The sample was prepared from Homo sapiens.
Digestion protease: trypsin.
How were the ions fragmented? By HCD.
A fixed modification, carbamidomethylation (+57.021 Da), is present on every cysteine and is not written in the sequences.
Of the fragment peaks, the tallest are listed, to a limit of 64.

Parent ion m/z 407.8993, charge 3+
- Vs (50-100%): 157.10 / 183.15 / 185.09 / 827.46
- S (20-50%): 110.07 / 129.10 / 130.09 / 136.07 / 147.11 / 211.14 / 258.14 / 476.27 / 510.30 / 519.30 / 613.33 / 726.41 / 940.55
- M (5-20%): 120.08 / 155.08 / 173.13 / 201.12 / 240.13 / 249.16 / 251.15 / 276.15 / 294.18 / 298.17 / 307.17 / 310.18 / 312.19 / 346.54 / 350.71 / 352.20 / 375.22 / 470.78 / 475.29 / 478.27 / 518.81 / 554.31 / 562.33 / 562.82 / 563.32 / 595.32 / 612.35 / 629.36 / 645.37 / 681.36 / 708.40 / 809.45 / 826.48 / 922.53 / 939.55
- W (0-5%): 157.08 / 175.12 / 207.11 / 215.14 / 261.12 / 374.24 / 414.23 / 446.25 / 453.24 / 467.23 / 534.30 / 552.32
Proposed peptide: PSPLTLHTVQ[Deamidated]K
Reliability: secure, 99%
Other contenders: -
Elemental formula: C55H92N14O17
Monoisotopic mass: 1220.6765 Da
Share of listed intensity explained: 82%
Backbone bonds with an ion: 10 of 10
Protein match: Tripeptidyl-peptidase 1 (TPP1, O14773)
Protein positions: 91-101
Species: Homo sapiens
Measured neutral mass: 1220.676 Da
Residues the ladder does not order: none
Interpreted peaks:
| m/z | ion |
|---|---|
| 110.07 | imm H |
| 129.10 | y1-H2O |
| 130.09 | y1-NH3 |
| 147.11 | y1 |
| 157.10 | a2 |
| 173.13 | internal TV-CO |
| 183.15 | internal PL-CO |
| 185.09 | b2 |
| 201.12 | internal TV |
| 211.14 | internal PL |
| 215.14 | internal LT |
| 251.15 | internal LH |
| 258.14 | y2-H2O |
| 276.15 | y2 |
| 294.18 | internal PLT-H2O |
| 307.17 | y5++ |
| 312.19 | internal PLT |
| 346.54 | y9+++ |
| 352.20 | internal TLH |
| 375.22 | y3 |
| 414.23 | y7++ |
| 453.24 | internal TLHT |
| 467.23 | internal HTVQ[Deamidated] |
| 470.78 | y8++ |
| 476.27 | y4 |
| 478.27 | b5-H2O |
| 510.30 | y9-H2O++ |
| 519.30 | y9++ |
| 554.31 | y10-NH3++ |
| 562.33 | internal PLTLH |
| 562.82 | y10++ |
| 563.32 | y10++ 13C |
| 595.32 | y5-H2O |
| 613.33 | y5 |
| 708.40 | y6-H2O |
| 726.41 | y6 |
| 809.45 | y7-H2O |
| 827.46 | y7 |
| 922.53 | y8-H2O |
| 940.55 | y8 |